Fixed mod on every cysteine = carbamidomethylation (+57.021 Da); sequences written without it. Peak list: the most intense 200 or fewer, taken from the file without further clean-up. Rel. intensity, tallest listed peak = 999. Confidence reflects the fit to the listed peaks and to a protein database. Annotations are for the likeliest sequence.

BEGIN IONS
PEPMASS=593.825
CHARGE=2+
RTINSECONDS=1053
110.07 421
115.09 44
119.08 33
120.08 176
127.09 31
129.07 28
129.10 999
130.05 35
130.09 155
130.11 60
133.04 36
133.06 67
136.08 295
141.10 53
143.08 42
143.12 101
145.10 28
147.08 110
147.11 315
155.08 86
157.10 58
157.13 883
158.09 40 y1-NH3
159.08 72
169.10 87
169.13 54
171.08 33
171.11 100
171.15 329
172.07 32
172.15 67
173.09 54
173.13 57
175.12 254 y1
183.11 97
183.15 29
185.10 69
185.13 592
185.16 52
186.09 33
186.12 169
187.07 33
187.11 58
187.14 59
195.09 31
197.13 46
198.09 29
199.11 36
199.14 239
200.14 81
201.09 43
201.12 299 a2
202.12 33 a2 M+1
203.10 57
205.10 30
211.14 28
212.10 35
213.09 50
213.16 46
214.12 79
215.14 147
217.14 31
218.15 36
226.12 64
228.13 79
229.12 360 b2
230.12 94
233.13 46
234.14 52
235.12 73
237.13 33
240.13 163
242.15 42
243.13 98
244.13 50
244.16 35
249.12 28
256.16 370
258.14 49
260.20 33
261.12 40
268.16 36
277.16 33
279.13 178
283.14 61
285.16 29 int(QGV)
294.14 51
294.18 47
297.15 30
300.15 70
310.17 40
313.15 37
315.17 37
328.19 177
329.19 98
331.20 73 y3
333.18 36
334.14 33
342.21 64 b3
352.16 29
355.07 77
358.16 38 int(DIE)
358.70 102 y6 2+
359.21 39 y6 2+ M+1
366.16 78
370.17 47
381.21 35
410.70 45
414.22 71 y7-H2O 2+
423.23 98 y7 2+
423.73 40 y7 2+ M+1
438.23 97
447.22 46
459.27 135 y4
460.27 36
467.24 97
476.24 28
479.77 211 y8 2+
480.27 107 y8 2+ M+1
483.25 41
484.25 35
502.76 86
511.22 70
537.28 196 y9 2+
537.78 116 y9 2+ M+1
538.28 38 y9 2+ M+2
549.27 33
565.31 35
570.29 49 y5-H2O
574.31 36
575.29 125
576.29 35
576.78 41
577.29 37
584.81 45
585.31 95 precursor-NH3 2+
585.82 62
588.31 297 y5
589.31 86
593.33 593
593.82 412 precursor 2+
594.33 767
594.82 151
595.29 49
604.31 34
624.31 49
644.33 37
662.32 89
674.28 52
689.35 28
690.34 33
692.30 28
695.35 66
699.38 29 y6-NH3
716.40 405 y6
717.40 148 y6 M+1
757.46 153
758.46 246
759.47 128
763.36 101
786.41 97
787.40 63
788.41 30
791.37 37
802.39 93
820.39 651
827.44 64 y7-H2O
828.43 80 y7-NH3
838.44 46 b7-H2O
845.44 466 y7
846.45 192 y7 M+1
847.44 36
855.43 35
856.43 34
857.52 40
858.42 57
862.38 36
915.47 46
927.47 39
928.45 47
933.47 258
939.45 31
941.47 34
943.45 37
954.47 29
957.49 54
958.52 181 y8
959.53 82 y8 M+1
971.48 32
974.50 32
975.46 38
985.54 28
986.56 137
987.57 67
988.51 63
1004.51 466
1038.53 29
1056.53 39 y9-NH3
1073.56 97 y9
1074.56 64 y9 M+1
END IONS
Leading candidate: LDIEKEQGVR
Reliability: 99%
Mods: none | Calculated monoisotopic mass: 1185.6354 Da | Intensity explained: 24% | Bond coverage: 8 of 9 | Order not fixed by the main ion series: G8-V9

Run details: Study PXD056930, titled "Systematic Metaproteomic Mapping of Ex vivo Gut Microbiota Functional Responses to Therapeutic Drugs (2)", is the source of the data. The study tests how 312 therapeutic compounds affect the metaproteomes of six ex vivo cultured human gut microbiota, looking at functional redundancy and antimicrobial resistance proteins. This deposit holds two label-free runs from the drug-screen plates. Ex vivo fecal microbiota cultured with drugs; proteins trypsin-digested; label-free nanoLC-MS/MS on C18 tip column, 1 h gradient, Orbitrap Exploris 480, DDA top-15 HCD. enzyme=trypsin. The peptide ions were fragmented by HCD; the mass spectrometer was Orbitrap Exploris 480.